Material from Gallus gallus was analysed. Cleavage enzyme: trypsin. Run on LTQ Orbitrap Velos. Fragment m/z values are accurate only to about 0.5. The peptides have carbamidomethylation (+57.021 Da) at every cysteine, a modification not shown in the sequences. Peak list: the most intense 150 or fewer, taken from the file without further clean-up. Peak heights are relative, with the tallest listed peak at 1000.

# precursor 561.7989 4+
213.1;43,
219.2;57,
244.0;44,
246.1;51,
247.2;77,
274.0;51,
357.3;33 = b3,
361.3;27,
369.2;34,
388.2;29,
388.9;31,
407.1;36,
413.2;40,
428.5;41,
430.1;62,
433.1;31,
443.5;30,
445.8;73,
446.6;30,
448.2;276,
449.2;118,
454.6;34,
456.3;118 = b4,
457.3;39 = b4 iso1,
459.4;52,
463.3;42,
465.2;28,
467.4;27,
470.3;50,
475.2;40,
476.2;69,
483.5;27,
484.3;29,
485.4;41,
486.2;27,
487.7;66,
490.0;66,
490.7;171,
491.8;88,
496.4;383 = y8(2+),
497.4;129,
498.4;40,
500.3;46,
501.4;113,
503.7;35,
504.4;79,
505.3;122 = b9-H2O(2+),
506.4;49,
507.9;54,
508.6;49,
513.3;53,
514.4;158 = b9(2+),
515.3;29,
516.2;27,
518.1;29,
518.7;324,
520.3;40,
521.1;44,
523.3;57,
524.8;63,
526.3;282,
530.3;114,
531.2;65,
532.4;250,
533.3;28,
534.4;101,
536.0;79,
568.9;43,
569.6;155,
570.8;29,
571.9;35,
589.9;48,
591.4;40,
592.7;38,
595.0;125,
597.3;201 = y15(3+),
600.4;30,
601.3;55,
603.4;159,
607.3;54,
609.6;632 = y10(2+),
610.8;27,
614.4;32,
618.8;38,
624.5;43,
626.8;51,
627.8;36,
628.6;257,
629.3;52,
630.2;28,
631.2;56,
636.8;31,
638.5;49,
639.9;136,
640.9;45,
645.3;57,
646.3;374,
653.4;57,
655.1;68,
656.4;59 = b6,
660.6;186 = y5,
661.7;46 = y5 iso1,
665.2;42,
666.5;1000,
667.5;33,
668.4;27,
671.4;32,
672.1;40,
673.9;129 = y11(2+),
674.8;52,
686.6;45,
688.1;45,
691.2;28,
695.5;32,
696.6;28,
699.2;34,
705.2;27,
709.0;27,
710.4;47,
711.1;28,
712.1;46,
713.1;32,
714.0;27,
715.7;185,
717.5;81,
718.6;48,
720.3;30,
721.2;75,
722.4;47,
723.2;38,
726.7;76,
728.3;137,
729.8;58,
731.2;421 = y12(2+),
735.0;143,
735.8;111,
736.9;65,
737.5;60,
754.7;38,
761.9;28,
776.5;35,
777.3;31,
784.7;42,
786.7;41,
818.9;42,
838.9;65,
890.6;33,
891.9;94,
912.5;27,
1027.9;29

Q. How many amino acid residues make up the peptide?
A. 19 amino acid residues.

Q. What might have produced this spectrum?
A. DKIVISQNELLTDDDELKR (firm, 99%)

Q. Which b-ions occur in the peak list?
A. b3, b4, b6 and b9.